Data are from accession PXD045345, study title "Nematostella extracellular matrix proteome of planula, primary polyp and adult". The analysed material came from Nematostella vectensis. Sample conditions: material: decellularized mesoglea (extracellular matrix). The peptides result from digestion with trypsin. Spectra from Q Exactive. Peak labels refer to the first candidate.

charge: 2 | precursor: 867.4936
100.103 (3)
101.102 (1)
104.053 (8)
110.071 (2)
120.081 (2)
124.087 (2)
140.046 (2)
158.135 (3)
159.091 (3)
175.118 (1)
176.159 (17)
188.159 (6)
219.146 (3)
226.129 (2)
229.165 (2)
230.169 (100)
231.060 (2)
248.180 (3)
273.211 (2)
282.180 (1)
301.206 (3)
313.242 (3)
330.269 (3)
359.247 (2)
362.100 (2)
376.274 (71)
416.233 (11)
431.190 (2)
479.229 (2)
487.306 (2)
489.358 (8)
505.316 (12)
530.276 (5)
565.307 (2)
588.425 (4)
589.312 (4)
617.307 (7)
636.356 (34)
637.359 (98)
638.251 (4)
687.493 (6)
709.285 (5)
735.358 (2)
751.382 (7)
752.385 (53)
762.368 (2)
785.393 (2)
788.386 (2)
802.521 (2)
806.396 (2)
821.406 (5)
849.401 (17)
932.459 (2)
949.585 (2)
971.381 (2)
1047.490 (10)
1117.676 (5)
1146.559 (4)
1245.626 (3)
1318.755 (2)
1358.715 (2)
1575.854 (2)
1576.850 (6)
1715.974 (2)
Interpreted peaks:
- y1, 376.274
- y2, 489.358
- y3, 588.425
- y4, 687.493
- y5, 802.521
- y6, 949.585
- y8, 1117.676
- y10, 1318.755
- b1, 301.206
- b2, 416.233
- b3, 530.276
- b4, 617.307
- b6, 785.393
- b7, 932.459
- b8, 1047.490
- b9, 1146.559
- b10, 1245.626
- b11, 1358.715
- y1-NH3, 359.247
- a1, 273.211
- a4, 589.312
- internal PAFD, 431.190
- imm. F, 120.081
- whole tag, 230.169
Call: [TMT6plex]-ADNSPAFDVVLK[TMT6plex] (prob. 99%)
Modifications: a TMT 6/10/11-plex tag on the N-terminus and a TMT 6/10/11-plex tag on K12 | Elemental formula: C73[13C]8H130N16[15N]2O23 | Theoretical neutral mass: 1732.9765 Da | Matched intensity: 44% | Bond coverage: 10 of 11 | From protein: ATP-binding cassette sub-family F member 1 (NEMVEDRAFT_v1g172449, A7SNE4) | Protein positions: 93-104 | Neutral mass: 1732.973 Da